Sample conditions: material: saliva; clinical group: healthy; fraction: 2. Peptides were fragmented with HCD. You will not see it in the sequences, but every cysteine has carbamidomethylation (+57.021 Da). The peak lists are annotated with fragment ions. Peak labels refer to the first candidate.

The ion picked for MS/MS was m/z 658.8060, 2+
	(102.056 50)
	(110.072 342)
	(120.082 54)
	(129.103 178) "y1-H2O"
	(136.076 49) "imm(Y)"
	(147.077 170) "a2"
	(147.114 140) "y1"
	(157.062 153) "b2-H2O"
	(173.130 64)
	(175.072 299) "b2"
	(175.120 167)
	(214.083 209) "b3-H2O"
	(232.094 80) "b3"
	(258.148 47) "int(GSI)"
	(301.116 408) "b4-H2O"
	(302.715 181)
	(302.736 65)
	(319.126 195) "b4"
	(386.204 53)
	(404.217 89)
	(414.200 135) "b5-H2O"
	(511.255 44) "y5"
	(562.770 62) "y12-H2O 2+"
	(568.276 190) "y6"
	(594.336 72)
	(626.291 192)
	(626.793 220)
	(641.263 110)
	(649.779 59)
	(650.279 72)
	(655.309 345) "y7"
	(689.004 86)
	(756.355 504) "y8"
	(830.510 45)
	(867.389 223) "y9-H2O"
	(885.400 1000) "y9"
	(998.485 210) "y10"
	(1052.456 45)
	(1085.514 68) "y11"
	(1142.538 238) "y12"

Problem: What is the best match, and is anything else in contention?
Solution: SSGSIQ(+0.98)TSGGSGYK
How sure: almost certain

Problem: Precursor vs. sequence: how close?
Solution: The calculated m/z equals 658.8019; accordingly, the error equals +6.3 ppm.

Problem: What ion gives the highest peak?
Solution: m/z: 885.400 | Ion: y9 | Description: the last 9 residues (QTSGGSGYK), charge 1+